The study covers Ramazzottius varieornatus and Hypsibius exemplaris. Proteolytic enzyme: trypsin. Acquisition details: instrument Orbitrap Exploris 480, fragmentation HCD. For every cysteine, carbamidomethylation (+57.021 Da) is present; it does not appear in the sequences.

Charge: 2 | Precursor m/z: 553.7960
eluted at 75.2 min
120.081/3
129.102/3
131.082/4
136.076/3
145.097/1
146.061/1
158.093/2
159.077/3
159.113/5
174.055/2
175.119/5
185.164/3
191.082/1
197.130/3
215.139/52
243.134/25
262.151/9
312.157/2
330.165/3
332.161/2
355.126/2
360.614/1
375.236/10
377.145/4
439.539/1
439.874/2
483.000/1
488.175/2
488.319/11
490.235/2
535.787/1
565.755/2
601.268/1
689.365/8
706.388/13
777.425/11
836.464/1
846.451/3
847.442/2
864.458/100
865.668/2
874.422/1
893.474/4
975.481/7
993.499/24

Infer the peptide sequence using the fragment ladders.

Precursor m/z = 553.7960, charge = 2+, neutral mass = 1105.577 Da.

y ions, from the C-terminus, starting at water plus a proton (19.018):
y1 175.119: +156.101 = R
y2 262.151: +87.032 = S
y3 375.236: +113.085 = L/I
y4 488.319: +113.083 = L/I
y 706.388: +218.069 = perhaps A + M(+15.99), or M + S (order unknown)
y 777.425: +71.037 = A
y 864.458: +87.033 = S
y 993.499: +129.041 = E
Final y -> MH+: 113.09 = L/I

b ladder from the N-terminus, baseline proton = 1.007:
b2 243.134: +242.127 = perhaps E + L/I, or K + N (order unknown)
b3 330.165: +87.031 = S

These steps get as far as LESA[218.069 Da]LLSR, leaving the gaps open. Leu and Ile weigh the same, so both are written L.

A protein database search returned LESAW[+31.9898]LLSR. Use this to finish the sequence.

Gap 218.069 -> W[+31.9898] (218.069)
Its calculated mass is 1105.577 Da, and the precursor gives 1105.577.

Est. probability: 90%
Interpreted peaks:
| m/z | ion |
|---|---|
| 131.082 | int SA-CO |
| 158.093 | y1-NH3 |
| 159.077 | int SA |
| 175.119 | y1 |
| 215.139 | a2 |
| 243.134 | b2 |
| 262.151 | y2 |
| 312.157 | b3-H2O |
| 330.165 | b3 |
| 332.161 | int W[+31.9898]L |
| 375.236 | y3 |
| 377.145 | int SAW[+31.9898] |
| 488.319 | y4 |
| 689.365 | y5-NH3 |
| 706.388 | y5 |
| 777.425 | y6 |
| 846.451 | y7-H2O |
| 864.458 | y7 |
| 975.481 | y8-H2O |
| 993.499 | y8 |